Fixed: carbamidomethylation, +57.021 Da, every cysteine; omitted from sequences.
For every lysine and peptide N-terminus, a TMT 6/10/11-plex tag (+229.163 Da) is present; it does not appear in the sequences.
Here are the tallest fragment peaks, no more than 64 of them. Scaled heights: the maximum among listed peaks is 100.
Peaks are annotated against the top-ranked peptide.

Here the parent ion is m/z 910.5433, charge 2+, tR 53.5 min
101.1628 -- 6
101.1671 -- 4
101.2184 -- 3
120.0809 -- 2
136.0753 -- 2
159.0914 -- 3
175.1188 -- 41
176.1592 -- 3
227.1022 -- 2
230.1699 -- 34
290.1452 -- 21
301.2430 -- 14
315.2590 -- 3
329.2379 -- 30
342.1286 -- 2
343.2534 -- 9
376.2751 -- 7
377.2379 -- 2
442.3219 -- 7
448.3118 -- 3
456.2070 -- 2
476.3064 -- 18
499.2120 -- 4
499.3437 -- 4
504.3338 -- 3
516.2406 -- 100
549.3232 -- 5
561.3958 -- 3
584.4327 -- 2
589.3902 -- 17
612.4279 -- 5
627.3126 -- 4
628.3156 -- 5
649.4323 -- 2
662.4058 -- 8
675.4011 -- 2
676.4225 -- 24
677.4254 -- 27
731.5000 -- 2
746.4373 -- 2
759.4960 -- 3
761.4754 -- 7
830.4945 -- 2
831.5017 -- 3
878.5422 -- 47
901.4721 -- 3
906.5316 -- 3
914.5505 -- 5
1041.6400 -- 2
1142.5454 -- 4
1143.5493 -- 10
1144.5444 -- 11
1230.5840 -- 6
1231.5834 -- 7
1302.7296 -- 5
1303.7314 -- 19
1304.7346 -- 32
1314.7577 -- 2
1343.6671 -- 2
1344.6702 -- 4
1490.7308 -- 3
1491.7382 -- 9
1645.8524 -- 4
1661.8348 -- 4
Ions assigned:
- 376.2751: y1 +K
- 504.3338: y2 +Q
- 914.5505: y6
- 343.2534: b1 +L
- 442.3219: b2 +V
- 499.3437: b3 +G
- 612.4279: b4 +I
- 759.4960: b5 +F
- 906.5316: b6 +M[+15.9949]
- 1303.7314: y9-18
- 1314.7577: y10-64
- 315.2590: a1
- 584.4327: a4
- 731.5000: a5
- 878.5422: a6
- 120.0809: imm F
- 230.1699: cleaved tag
Proposed sequence: LVGIFM[+15.9949]PLAEQK (prob. 99%)
Theoretical neutral mass: 1819.0683 Da
Mass error: +2.0 ppm
Intensity explained: 25%
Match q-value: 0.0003
From protein: histidine kinase (E8L03_18390, A0ABX6NKW9)
Protein's organism: Oceanidesulfovibrio marinus
Looks chimeric with: VFLSPGPIFDPEDR (2+, m/z 909.49): y1 175.1188, y2 290.1452, b2 476.3064, y4 516.2406, b3 589.3902, b4 676.4225, b6 830.4945, y10 1142.5454, b10 1302.7296

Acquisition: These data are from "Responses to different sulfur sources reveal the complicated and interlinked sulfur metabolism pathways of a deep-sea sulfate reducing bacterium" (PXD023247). Sample: Oceanidesulfovibrio marinus. Sample details: run type: fraction series; strain: CS1; material: cells. Proteins were proteolysed with trypsin. Fragmentation was carried out by HCD, with Q Exactive Plus as the instrument.